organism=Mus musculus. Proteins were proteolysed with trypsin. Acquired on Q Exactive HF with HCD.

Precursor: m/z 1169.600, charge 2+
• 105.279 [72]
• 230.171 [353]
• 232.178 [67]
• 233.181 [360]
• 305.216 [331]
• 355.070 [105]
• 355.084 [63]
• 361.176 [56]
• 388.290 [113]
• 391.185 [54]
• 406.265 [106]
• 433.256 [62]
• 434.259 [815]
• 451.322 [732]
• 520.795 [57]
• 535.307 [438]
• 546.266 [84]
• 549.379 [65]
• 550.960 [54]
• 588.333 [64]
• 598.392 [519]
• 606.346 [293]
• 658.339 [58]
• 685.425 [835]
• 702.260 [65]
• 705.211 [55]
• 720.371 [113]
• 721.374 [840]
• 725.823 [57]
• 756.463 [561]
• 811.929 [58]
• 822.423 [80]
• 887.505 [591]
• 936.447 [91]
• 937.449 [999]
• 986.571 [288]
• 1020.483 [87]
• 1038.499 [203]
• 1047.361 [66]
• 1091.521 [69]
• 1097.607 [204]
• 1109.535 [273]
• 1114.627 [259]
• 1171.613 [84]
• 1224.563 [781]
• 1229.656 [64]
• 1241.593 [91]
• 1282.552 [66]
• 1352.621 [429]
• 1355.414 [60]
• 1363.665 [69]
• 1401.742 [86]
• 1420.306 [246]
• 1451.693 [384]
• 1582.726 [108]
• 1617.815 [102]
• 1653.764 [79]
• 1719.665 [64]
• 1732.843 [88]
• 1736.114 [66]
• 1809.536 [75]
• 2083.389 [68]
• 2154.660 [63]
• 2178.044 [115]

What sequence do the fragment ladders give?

Precursor m/z 1169.600, charge 2+, neutral mass 2337.185 Da.

y series, read from the C-terminus, beginning at water plus a proton (19.018):
y1 451.322: +432.304 = K(+304.21)
y2 598.392: +147.070 = F
y3 685.425: +87.033 = S
y4 756.463: +71.038 = A
y5 887.505: +131.042 = M
y6 986.571: +99.066 = V
y7 1114.627: +128.056 = Q
y8 1229.656: +115.029 = D
y10 1401.742: +172.086 = a mass that would fit A + T
y12 1617.815: +216.073 = a mass that would fit D + T, or E + S
y13 1732.843: +115.028 = D
From the final y ion to the full peptide (MH+): 605.35 = residues not identified by this step

Take a proton (1.007) as the start and read the b series from the N-terminus:
b1 434.259: +433.252 = E with the terminal +304.21
b2 535.307: +101.048 = T
b3 606.346: +71.039 = A
b4 721.374: +115.028 = D
b5 822.423: +101.049 = T
b6 937.449: +115.026 = D
b7 1038.499: +101.050 = T
b8 1109.535: +71.036 = A
b9 1224.563: +115.028 = D
b10 1352.621: +128.058 = Q
b11 1451.693: +99.072 = V
b12 1582.726: +131.033 = M
b13 1653.764: +71.038 = A
End of the b ladder to MH+ - H2O: 666.42 = residues not identified by this step

The sequence assigned to this spectrum is [+304.2071]-ETADTDTADQVMASFK[+304.2071], and its computed mass is 2337.166 Da.

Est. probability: 99%
Annotated peaks: {"305.216": "cleaved tag", "406.265": "a1+", "434.259": "b1+", "451.322": "y1+", "535.307": "b2+", "588.333": "b3-H2O+", "598.392": "y2+", "606.346": "b3+", "685.425": "y3+", "721.374": "b4+", "756.463": "y4+", "822.423": "b5+", "887.505": "y5+", "937.449": "b6+", "986.571": "y6+", "1020.483": "b7-H2O+", "1038.499": "b7+", "1091.521": "b8-H2O+", "1097.607": "y7-NH3+", "1109.535": "b8+", "1114.627": "y7+", "1224.563": "b9+", "1229.656": "y8+", "1352.621": "b10+", "1401.742": "y10+", "1451.693": "b11+", "1582.726": "b12+", "1617.815": "y12+", "1653.764": "b13+", "1732.843": "y13+"}